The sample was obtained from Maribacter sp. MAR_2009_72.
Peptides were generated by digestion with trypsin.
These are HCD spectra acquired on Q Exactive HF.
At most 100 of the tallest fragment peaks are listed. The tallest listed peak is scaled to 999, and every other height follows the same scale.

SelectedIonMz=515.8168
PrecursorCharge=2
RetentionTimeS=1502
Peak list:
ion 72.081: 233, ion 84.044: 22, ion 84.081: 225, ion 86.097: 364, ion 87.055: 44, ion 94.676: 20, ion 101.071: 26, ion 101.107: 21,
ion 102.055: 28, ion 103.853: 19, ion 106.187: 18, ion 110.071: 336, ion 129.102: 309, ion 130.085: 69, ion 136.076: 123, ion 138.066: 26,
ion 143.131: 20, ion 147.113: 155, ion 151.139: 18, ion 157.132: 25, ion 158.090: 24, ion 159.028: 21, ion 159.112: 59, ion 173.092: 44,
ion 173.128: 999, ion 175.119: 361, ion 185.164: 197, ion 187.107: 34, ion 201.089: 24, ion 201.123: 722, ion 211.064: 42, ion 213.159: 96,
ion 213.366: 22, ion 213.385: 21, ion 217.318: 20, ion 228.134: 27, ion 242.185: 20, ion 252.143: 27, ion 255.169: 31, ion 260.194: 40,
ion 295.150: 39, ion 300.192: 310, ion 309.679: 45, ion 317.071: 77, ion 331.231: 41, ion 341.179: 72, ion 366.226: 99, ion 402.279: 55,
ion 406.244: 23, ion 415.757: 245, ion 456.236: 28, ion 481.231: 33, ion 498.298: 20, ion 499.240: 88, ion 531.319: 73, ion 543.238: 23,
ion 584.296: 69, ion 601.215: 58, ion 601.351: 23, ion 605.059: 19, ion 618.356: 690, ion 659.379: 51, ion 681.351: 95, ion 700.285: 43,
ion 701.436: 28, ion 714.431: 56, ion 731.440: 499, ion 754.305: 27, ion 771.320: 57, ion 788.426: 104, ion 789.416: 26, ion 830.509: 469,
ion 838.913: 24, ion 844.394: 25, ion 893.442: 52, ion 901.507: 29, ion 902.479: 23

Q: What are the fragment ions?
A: 175.119 y1+ +R, 402.279 y3+ +VK, 531.319 y4+ +E, 618.356 y5+ +S, 309.679 y5++, 731.440 y6+ +I, 366.226 y6++, 830.509 y7+ +V, 415.757 y7++, 201.123 b2+ +SI, 300.192 b3+ +V, 158.090 y1-NH3+, 173.128 a2+, 185.164 int IV-CO, 213.159 int IV, 72.081 imm V, 84.044 imm E-H2O, 84.081 imm K-NH3, 86.097 imm L/I, 101.107 imm K, 102.055 imm E

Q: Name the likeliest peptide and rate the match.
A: SIVISEVKR, almost certain

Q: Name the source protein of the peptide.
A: Small ribosomal subunit protein uS17 (rpsQ, A0A1H4NAS8, Maribacter dokdonensis), residues 22 to 30.

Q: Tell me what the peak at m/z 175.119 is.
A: The signal at m/z 175.119 corresponds to y1+, namely the last residue (R), charge 1+.

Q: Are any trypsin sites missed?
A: Yes, 1: after K8.